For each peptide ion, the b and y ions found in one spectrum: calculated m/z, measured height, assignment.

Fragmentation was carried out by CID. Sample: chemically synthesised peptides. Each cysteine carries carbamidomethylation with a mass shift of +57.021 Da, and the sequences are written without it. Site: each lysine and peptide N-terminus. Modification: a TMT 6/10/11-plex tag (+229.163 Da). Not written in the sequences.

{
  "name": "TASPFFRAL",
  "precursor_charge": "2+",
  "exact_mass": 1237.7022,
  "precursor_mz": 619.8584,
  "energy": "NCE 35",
  "moz": [518.792, 733.408, 489.287, 554.311, 750.430, 908.499, 837.462, 880.477, 331.218, 402.255, 506.309, 359.240, 375.719, 586.340, 653.377, 203.139],
  "relInt": [100, 46, 39, 29, 28, 25, 20, 18, 13, 13, 9, 3, 2, 2, 2, 1],
  "assignment": ["b7(2+)", "b5", "b3", "b8(2+)", "y6", "y8", "y7", "b6", "b1", "b2", "y4", "y3", "y6(2+)", "b4", "y5", "y2"]
}

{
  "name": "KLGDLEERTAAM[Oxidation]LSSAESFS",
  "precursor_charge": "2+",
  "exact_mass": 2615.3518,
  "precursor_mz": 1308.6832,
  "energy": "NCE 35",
  "moz": [872.561, 1744.806, 1114.687, 1139.112, 1256.162, 1243.730, 1182.628, 587.428, 1074.590, 1502.679, 700.512, 895.498, 985.645, 1373.637, 952.040, 1039.072, 1642.953, 821.980, 757.534, 786.461, 995.556, 1045.451, 1217.535, 1399.831, 1571.916, 1916.854, 687.322, 714.294, 827.378, 1015.473, 1116.488, 1500.879, 1631.722, 816.365, 930.420, 958.931, 974.414, 1789.988],
  "relInt": [100, 29, 28, 28, 25, 22, 16, 15, 12, 11, 10, 9, 7, 7, 6, 6, 6, 5, 4, 3, 3, 3, 3, 3, 3, 3, 2, 2, 2, 2, 2, 2, 2, 1, 1, 1, 1, 1],
  "assignment": ["b4", "y16", "b6", "b17(2+)", "b19(2+)", "b7", "b18(2+)", "b1", "b16(2+)", "y14", "b2", "b12(2+)", "b5", "y13", "b13(2+)", "b15(2+)", "b11", "b11(2+)", "b3", "b10(2+)", "b14(2+)", "y10", "y12", "b8", "b10", "y18", "y13(2+)", "y7", "y8", "y19(2+)", "y11", "b9", "y15", "y15(2+)", "y17(2+)", "y18(2+)", "y9", "b12"]
}

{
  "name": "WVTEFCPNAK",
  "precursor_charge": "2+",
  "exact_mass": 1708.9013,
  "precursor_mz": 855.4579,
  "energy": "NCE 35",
  "moz": [658.409, 1195.598, 818.439, 745.408, 965.508, 416.250, 1052.507, 515.318, 1294.666, 892.477, 376.276, 616.366, 1094.550, 1334.640, 447.313, 1263.603, 561.356, 598.303, 1149.560],
  "relInt": [100, 72, 63, 59, 54, 52, 51, 50, 45, 36, 27, 23, 22, 19, 16, 14, 6, 3, 1],
  "assignment": ["y4", "y8", "y5", "b4", "y6", "b1", "b6", "b2", "y9", "b5", "y1", "b3", "y7", "b9", "y2", "b8", "y3", "y8(2+)", "b7"]
}

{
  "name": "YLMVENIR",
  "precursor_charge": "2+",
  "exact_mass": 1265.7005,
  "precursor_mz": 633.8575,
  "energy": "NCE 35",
  "moz": [865.469, 874.482, 402.246, 506.318, 979.512, 393.234, 736.427, 761.397, 1092.596, 637.358, 531.289, 288.203, 630.357, 437.744],
  "relInt": [100, 81, 74, 68, 68, 66, 62, 50, 32, 26, 14, 5, 4, 1],
  "assignment": ["b5", "y7", "y3", "b2", "b6", "b1", "b4", "y6", "b7", "b3", "y4", "y2", "y5", "y7(2+)"]
}

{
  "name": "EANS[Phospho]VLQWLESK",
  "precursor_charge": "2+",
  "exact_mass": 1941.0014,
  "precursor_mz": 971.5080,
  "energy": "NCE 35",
  "moz": [923.444, 891.514, 1132.656, 463.308, 592.350, 705.434, 1019.572, 1231.725, 376.276, 1051.502, 359.213, 430.250, 544.293, 1237.582, 1350.666, 1398.723, 1479.708],
  "relInt": [100, 7, 5, 4, 4, 4, 4, 4, 3, 3, 2, 2, 2, 2, 1, 1, 1],
  "assignment": ["b6", "y5", "y7", "y2", "y3", "y4", "y6", "y8", "y1", "b7", "b1", "b2", "b3", "b8", "b9", "y9", "b10"]
}

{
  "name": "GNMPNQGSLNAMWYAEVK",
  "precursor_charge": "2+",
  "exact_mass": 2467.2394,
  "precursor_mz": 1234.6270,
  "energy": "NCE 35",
  "moz": [1024.567, 838.487, 1936.979, 1444.687, 1155.607, 675.424, 532.275, 1313.647, 475.344, 871.429, 1340.687, 1597.825, 1630.767, 1015.483, 1128.567, 1793.830, 604.387, 1993.910, 401.235, 1242.610, 376.276, 743.371, 928.451, 1453.771, 1864.867, 1540.803, 968.993, 1725.883, 1839.926, 1034.513, 629.328, 727.389, 799.416, 863.445, 920.467, 1091.535],
  "relInt": [100, 80, 76, 75, 70, 57, 55, 53, 50, 50, 50, 50, 43, 42, 42, 40, 36, 33, 31, 29, 28, 25, 24, 23, 23, 17, 12, 9, 6, 5, 3, 2, 2, 2, 2, 1],
  "assignment": ["y6", "y5", "y15", "b12", "y7", "y4", "b3", "b11", "y2", "b6", "y9", "y12", "b13", "b8", "b9", "b14", "y3", "b16", "b2", "b10", "y1", "b5", "b7", "y10", "b15", "y11", "y15(2+)", "y13", "y14", "y16(2+)", "b4", "y10(2+)", "y12(2+)", "y13(2+)", "y14(2+)", "y17(2+)"]
}

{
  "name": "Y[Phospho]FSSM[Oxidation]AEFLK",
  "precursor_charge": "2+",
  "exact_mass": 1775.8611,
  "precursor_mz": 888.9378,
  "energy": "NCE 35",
  "moz": [376.276, 620.268, 636.428, 1401.600, 836.508, 1141.447, 489.360, 473.200, 765.471, 1304.676, 1157.607, 1012.405, 1288.516, 1070.575, 707.300, 794.332, 983.543, 941.368, 652.842, 492.275, 535.791],
  "relInt": [100, 57, 51, 33, 29, 25, 24, 22, 18, 16, 14, 12, 10, 9, 7, 7, 6, 5, 3, 2, 1],
  "assignment": ["y1", "b2", "y3", "b9", "y5", "b7", "y2", "b1", "y4", "y9", "y8", "b6", "b8", "y7", "b3", "b4", "y6", "b5", "y9(2+)", "y6(2+)", "y7(2+)"]
}

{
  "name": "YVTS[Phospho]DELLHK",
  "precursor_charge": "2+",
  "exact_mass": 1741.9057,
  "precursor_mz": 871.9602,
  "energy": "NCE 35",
  "moz": [684.326, 376.276, 513.335, 492.302, 626.419, 983.572, 593.350, 739.503, 1230.586, 393.234, 1251.618, 1004.418, 1117.502, 1367.645, 760.348, 1150.571, 1350.687, 575.789],
  "relInt": [100, 17, 12, 8, 8, 7, 6, 6, 6, 5, 4, 3, 3, 3, 2, 2, 2, 1],
  "assignment": ["b9(2+)", "y1", "y2", "b2", "y3", "y6", "b3", "y4", "b8", "b1", "y8", "b6", "b7", "b9", "b4", "y7", "y9", "y7(2+)"]
}